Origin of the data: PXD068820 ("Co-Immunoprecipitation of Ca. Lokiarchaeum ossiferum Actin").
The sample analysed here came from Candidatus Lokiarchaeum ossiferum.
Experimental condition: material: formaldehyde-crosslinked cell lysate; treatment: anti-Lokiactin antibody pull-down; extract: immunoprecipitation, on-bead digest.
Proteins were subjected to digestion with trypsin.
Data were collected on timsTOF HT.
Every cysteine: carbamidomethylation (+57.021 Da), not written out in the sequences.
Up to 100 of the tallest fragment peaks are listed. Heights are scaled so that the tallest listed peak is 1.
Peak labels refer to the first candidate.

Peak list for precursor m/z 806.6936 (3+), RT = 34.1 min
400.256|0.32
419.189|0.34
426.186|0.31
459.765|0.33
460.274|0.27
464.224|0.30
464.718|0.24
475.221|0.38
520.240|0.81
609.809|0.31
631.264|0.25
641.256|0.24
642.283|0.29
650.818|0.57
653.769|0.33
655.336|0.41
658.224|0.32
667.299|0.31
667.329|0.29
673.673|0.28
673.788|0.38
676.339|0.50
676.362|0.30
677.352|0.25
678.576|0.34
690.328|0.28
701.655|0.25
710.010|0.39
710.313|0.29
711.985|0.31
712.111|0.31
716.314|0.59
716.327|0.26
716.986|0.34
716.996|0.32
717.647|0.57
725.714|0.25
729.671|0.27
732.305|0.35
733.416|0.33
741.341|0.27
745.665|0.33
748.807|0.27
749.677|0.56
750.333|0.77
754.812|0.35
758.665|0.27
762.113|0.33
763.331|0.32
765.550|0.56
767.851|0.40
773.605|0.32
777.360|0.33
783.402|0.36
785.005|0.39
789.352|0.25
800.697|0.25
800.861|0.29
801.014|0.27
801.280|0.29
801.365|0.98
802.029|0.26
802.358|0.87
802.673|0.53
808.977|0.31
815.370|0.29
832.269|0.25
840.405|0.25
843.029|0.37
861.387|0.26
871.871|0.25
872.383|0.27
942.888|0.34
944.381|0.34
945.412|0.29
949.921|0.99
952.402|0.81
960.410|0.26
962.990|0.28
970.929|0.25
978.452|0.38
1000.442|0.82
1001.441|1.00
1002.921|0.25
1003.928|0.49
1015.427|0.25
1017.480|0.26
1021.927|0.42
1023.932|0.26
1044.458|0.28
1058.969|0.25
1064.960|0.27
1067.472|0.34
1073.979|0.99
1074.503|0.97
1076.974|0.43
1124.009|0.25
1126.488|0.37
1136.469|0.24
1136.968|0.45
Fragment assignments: -
Plausible peptides: no confident match